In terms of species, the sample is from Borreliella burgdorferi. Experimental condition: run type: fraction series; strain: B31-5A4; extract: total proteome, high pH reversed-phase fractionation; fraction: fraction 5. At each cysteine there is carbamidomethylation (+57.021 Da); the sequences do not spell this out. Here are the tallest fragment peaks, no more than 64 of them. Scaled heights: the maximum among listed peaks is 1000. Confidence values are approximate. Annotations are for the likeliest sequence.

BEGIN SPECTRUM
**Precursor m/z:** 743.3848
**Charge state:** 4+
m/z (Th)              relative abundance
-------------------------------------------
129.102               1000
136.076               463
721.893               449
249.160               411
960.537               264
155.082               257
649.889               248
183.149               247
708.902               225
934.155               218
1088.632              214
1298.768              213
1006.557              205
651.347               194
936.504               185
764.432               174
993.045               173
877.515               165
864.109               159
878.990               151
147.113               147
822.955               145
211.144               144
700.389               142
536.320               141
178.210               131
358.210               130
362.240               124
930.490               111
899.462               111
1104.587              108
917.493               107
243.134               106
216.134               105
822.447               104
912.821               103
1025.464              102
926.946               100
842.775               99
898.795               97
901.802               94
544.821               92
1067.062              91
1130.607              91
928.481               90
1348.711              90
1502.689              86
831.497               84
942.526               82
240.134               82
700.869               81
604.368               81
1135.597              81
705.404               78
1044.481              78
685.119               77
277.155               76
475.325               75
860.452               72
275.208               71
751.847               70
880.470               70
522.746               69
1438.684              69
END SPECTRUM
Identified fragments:
ion	m/z
y1 +K	147.113
y2 +K	275.208
y3 +S	362.240
y4 +I	475.325
y5 +E	604.368
y7 +NI	831.497
y8 +E	960.537
y9 +K	1088.632
y9++	544.821
y11 +PI	1298.768
y11++	649.889
y14++ +SEE	822.447
y15++ +L	878.990
y16++ +D	936.504
y17++ +L	993.045
y22+++	864.109
y23+++ +L	901.802
y24+++ +P	934.155
y24++++	700.869
b23+++	899.462
y1-H2O	129.102
y8-H2O	942.526
y12-H2O++	705.404
internal-PLF	358.210
y14++ isotope	822.955
Ranked matches:
1. [+42.0106]-KPLFSSHM[+15.9949]LDLSEEPIKENIEISKK (strong, 90%)
Modified residues: acetylation on the N-terminus and oxidation on M8
Calculated monoisotopic mass: 2969.5420 Da
Mass error: -10.7 ppm
Backbone bonds with an ion: 16 of 24
Measured neutral mass: 2969.510 Da
Residues whose order the peaks leave open: F4-M8, S12-E14, P15-I16, N19-I20